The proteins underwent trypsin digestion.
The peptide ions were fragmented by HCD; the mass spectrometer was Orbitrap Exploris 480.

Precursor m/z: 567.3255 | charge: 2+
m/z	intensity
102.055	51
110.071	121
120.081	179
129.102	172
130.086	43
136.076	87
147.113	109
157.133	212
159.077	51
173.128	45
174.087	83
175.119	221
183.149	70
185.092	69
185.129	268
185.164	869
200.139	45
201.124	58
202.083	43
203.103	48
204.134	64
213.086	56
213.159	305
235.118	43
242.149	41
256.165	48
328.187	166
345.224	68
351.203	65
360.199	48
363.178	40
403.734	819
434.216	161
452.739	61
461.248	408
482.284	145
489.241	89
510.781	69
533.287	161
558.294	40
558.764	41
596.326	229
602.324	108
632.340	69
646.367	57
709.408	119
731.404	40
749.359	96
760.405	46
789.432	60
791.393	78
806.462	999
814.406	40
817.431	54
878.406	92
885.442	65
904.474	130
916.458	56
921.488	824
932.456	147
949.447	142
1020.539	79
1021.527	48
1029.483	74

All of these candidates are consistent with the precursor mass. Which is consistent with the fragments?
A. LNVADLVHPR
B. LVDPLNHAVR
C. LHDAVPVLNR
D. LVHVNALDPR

Answer: B

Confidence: confident
Peaks accounted for: 110.071 immonium H; 175.119 y1; 185.092 DP-CO internal; 185.164 a2; 213.086 DP internal; 213.159 b2; 328.187 b3; 345.224 y3; 403.734 y7^2; 452.739 y8-NH3^2; 461.248 y8^2; 482.284 y4; 510.781 y9^2; 596.326 y5; 709.408 y6; 789.432 b7; 806.462 y7; 921.488 y8